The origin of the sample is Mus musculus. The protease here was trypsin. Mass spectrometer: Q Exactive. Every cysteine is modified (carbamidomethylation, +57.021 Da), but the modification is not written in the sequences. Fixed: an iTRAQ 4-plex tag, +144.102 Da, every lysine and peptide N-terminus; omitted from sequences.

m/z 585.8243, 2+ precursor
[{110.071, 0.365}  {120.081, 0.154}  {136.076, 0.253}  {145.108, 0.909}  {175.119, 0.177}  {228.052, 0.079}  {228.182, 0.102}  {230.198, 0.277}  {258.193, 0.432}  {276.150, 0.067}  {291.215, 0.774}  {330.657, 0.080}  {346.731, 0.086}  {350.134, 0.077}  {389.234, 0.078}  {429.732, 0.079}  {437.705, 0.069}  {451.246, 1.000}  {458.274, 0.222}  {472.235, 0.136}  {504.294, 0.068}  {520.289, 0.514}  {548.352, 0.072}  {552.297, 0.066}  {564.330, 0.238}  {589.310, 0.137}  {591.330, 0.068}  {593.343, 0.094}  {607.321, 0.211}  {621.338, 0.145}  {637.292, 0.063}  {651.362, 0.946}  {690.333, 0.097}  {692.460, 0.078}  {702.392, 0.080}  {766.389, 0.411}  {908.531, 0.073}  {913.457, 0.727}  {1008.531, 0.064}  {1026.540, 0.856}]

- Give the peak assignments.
  291.215 (y1+ +K), 451.246 (y2+ +C), 564.330 (y3+ +L), 651.362 (y4+ +S), 766.389 (y5+ +D), 913.457 (y6+ +F), 258.193 (b1+ +L), 520.289 (b3+ +FD), 607.321 (b4+ +S), 589.310 (b4-H2O+), 702.392 (b5-H2O+), 230.198 (a1+), 350.134 (internal FDS), 120.081 (immonium F), 145.108 (tag ion)

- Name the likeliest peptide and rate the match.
  LFDSLCK [99%]

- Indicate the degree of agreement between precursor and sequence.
  That is an error of -1.5 ppm, since the calculated m/z is 585.8252.

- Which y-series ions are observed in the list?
  y1, y2, y3, y4, y5 and y6.

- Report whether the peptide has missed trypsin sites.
  There are none.

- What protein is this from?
  Dynein axonemal heavy chain 17 (Dnah17, Q69Z23), residues 1602 to 1608.